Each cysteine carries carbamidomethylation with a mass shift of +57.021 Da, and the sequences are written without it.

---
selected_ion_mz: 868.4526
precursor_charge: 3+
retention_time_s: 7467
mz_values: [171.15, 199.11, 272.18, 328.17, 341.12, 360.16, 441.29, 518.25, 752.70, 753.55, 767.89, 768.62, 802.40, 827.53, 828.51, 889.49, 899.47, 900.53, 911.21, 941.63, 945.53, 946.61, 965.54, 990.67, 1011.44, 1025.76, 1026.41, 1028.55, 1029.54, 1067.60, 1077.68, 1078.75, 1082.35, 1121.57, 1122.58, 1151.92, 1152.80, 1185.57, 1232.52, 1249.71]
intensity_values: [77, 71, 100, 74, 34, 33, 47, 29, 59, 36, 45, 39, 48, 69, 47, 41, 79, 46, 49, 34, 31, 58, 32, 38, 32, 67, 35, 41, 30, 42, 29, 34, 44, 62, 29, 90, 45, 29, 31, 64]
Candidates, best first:
* VVELLASALMDLVQGVYHENSTSK: good
PTMs: none
Theoretical neutral mass: 2602.3313 Da
Intensity explained: 41%
Bond coverage: 11 of 23
Protein's organism: Homo sapiens
Observed mass: 2602.336 Da
Fragment ions:
171.15,a2
199.11,b2
328.17,b3
441.29,b4
518.25,y5-H2O
802.40,y7
911.21,y16 2+
946.61,y17 2+
965.54,y8
1025.76,y19 2+
1082.35,y20 2+
1121.57,y10
1122.58,y10 13C
1185.57,b22 2+
1249.71,y11

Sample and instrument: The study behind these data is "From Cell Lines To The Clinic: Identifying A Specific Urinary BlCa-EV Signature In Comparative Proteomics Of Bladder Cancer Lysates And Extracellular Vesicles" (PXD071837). Species: Homo sapiens. Protein cleavage by trypsin. Fragmentation: HCD; instrument: Orbitrap Eclipse. Expect fragment mass errors of up to 0.5 m/z.